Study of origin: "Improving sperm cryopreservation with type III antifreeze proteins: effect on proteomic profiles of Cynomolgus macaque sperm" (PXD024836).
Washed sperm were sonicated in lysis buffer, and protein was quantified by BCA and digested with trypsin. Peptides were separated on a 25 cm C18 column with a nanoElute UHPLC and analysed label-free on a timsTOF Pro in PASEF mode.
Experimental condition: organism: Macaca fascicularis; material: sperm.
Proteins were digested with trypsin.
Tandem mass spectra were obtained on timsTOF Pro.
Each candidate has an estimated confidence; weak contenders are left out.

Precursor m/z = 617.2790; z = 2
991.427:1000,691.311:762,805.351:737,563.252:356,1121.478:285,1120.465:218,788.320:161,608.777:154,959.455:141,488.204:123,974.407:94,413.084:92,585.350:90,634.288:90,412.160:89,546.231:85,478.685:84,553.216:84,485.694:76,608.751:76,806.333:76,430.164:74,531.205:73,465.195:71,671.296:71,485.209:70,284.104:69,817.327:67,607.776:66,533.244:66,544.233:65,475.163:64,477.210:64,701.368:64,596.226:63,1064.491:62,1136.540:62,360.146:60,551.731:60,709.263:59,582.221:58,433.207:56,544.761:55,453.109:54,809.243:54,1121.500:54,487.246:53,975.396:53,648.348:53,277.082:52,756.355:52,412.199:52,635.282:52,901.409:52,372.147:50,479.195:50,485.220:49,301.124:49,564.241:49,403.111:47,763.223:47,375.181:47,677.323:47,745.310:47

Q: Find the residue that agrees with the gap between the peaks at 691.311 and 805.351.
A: With a residue mass of 114.043, asparagine (N) matches the gap of 114.040.

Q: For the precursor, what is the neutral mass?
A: Take the m/z, subtract 1.00728, multiply what remains by 2, and you get 1232.543 Da.

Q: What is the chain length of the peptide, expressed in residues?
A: Peptide length = 10 residues.

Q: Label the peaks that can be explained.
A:
y(4)	563.252
y(5) +A	634.288
y(6) +G	691.311
y(7) +N	805.351
y(8) +W	991.427
y(9) +E	1120.465
y(3)-NH3	360.146
y(7)-NH3	788.320
y(8)-NH3	974.407
y(9)-H2O++	551.731
WN internal	301.124
EWN-H2O internal	412.160
EWN internal	430.164
y(9) M+1	1121.478

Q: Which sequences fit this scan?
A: IEWNGAWSDR (high, 99%)

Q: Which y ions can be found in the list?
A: y4, y5, y6, y7, y8 and y9.

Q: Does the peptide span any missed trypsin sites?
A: Missed cleavages: none.

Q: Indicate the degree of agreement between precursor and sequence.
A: A theoretical m/z of 617.2860 puts the error at -11.3 ppm.